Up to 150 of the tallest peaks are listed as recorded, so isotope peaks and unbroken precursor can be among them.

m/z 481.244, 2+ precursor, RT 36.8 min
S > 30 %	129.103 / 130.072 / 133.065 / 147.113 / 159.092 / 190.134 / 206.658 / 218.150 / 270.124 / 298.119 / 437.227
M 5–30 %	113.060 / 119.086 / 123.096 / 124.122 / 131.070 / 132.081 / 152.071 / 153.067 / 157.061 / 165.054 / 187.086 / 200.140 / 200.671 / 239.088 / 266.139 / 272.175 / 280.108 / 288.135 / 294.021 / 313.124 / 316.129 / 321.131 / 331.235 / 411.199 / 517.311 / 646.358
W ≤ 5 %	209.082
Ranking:
1. EWEWIAK [0.99]
Formula: C47H64N10O12
Share of listed intensity explained: 35%
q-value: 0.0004
Stretches of unproven order: E1-W2
Ions assigned: 147.113 (y1), 218.150 (y2), 331.235 (y3), 517.311 (y4), 646.358 (y5), 316.129 (b2), 129.103 (y1-H2O), 200.140 (y2-H2O), 298.119 (b2-H2O), 288.135 (a2), 159.092 (imm(W))

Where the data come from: Sampled organism(s): Pyrococcus furiosus. The sample: strain: HisOnly; material: His-tag affinity eluate from cell lysate; genotype: plasmid expressing 6xHis-tag only; treatment: pulldown bait: His-tag only (control); time: 12 hours growth; medium: half-strength SME with yeast extract, peptone, pyruvate; setting: 95 °C, anaerobic. Protein cleavage by trypsin. Instrument used: Q Exactive HF.